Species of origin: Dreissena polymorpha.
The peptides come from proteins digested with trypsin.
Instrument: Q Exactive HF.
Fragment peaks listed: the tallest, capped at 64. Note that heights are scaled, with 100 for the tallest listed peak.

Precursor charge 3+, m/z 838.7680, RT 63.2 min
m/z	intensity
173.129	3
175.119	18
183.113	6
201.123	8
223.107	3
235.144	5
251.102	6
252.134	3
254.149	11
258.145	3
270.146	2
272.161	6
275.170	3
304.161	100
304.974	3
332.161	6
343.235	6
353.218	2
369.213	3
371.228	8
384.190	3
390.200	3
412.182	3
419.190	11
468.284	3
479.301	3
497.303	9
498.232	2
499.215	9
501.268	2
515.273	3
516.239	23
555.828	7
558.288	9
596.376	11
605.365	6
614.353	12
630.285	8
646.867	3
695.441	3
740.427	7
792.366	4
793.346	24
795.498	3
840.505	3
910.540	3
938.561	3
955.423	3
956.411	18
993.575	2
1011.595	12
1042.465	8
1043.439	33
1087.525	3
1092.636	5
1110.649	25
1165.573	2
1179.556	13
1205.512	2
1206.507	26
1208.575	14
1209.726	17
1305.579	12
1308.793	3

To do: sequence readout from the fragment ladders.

From precursor m/z 838.7680 and charge 3+, the neutral mass comes to 2513.282 Da.

With water plus a proton (19.018) as the starting point, the y ladder from the C-terminus reads:
y1 175.119: +156.101 = R
y2 304.161: +129.042 = E
y3 419.190: +115.029 = perhaps D
y4 516.239: +97.049 = P
y5 630.285: +114.046 = N
y6 793.346: +163.061 = Y
y7 956.411: +163.065 = Y
y8 1043.439: +87.028 = S
y9 1206.507: +163.068 = Y
y10 1305.579: +99.072 = V
What is left from the last y ion to MH+: 1208.71 = an unassigned stretch

Starting from a proton (1.007), the b series reads from the N-terminus:
b2 201.123: +200.116 = maybe L/I + S, or T + V; order not shown
b3 272.161: +71.038 = A
b4 371.228: +99.067 = V
b6 515.273: +144.045 = maybe G + S; order not shown
b7 614.353: +99.080 = V
b ion 910.540: +296.187 = an unassigned stretch
b ion 1011.595: +101.055 = T
b ion 1110.649: +99.054 = V
b ion 1209.726: +99.077 = V
b ion 1308.793: +99.067 = V

Putting the steps together: [200.116]AV[144.045]V[296.187]TVVVYSYYNP[115.029]ER. This is not a full sequence.

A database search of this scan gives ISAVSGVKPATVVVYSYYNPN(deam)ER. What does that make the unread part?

The gap of 200.116 is IS, calculated 200.116.
The gap of 144.045 is SG, calculated 144.053.
The gap of 296.187 is KPA, calculated 296.185.
The gap of 115.029 is N(deam), calculated 115.027.
Calculated mass 2513.280 Da; observed 2513.282 Da.

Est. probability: 98%
Assigned peaks: y1 = 175.119, y2 = 304.161, y3 = 419.190, y4 = 516.239, y5 = 630.285, y6 = 793.346, y7 = 956.411, y8 = 1043.439, y9 = 1206.507, y10 = 1305.579, b2 = 201.123, b3 = 272.161, b4 = 371.228, b6 = 515.273, b7 = 614.353, b10 = 910.540, b11 = 1011.595, b12 = 1110.649, b12++ = 555.828, b13 = 1209.726, b13++ = 605.365, b14 = 1308.793, y4-H2O = 498.232, y4-NH3 = 499.215, b2-H2O = 183.113, b3-H2O = 254.149, b4-H2O = 353.218, b11-H2O = 993.575, b12-H2O = 1092.636, a2 = 173.129, a4 = 343.235, int YS-CO = 223.107, int YS = 251.102, int PAT-H2O = 252.134, int SAV = 258.145, int PAT = 270.146, int PATV = 369.213, int PATVV = 468.284